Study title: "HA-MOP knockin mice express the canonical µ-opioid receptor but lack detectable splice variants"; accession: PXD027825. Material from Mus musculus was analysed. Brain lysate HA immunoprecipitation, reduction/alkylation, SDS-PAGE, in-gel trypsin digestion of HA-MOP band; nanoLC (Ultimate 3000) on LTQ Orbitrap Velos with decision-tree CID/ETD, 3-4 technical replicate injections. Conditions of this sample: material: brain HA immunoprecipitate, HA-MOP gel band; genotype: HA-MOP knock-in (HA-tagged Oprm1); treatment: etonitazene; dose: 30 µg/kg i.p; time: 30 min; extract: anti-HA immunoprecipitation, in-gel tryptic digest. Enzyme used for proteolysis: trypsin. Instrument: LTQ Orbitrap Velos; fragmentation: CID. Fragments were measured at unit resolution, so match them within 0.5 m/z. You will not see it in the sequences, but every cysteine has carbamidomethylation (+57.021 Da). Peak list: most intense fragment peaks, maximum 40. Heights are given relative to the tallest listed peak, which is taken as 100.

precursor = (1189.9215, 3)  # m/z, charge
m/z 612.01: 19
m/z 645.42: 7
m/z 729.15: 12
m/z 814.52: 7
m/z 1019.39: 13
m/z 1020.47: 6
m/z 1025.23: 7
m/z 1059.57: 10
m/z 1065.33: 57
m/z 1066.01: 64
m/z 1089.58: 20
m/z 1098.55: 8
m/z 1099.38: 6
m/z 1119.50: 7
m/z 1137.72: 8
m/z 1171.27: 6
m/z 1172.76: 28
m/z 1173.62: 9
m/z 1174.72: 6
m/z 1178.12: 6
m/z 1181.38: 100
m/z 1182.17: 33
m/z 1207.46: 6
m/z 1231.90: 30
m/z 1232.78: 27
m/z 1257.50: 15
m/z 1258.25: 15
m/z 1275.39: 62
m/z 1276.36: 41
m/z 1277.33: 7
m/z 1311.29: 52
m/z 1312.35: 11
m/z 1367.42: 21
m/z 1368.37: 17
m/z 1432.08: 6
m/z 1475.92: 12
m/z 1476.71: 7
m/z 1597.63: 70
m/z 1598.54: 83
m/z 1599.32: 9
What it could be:
- DCVPFSELASTPSGAFFQGISFPEISTRPPLGR 0.90
Molecular formula: C161H243N41O49S; Theoretical neutral mass: 3566.7504 Da; Precursor error: -2.2 ppm; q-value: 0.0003; Precursor neutral mass: 3566.743 Da; Residues the ladder does not order: D1-C2, P4-S6, L8-A9, P12-A15, F16-I20, S21-F22, P23-R33
Peak identities: 612.01 is y11++ | 729.15 is y13++ | 1019.39 is b9 | 1020.47 is b9 13C | 1025.23 is y18++ | 1059.57 is y30-H2O+++ or y30-NH3+++ | 1065.33 is y30+++ | 1098.55 is y31+++ | 1181.38 is y22++ | 1207.46 is b11 | 1231.90 is y23++ | 1275.39 is y24++ | 1367.42 is y26++ | 1432.08 is y27++ | 1597.63 is y30++